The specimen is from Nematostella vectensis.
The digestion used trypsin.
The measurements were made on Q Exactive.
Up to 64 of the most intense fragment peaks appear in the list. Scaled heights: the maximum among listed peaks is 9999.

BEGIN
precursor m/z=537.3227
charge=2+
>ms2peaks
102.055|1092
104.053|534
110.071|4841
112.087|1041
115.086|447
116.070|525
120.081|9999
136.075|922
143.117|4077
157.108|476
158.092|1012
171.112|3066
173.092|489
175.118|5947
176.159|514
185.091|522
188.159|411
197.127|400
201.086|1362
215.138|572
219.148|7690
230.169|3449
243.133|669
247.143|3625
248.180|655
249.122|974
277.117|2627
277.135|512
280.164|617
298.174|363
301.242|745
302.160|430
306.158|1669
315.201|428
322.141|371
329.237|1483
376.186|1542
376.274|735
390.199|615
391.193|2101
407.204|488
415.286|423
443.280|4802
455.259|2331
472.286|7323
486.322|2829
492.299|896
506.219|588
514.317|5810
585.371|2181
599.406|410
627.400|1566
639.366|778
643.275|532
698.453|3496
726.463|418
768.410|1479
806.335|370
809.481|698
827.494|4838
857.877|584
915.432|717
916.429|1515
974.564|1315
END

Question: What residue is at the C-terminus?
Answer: The residue is arginine (R).

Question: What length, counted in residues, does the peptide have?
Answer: Number of residues: 9.

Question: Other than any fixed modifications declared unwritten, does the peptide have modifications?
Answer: Modifications to report: none.

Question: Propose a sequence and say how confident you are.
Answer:
#1 VFELIPSLR | 99%

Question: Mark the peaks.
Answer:
m/z 120.081: imm F
m/z 219.148: a2
m/z 472.286: y4
m/z 175.118: y1
m/z 827.494: y7
m/z 247.143: b2
m/z 698.453: y6
m/z 277.117: int. FE
m/z 455.259: y4-NH3
m/z 585.371: y5
m/z 376.186: b3
m/z 974.564: y8
m/z 102.055: imm E
m/z 112.087: imm R-NH3
m/z 158.092: y1-NH3
m/z 249.122: int. FE-CO
m/z 809.481: y7-H2O
m/z 243.133: int. EL
m/z 280.164: int. IPS-H2O
m/z 390.199: int. FEL
m/z 215.138: int. EL-CO
m/z 185.091: int. PS
m/z 157.108: y1-H2O
m/z 298.174: int. IPS

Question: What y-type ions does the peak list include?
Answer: y1, y4, y5, y6, y7 and y8.

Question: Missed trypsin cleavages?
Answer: It has none.

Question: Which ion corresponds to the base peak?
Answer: Ion imm F is the peak at m/z 120.081: the immonium ion of phenylalanine.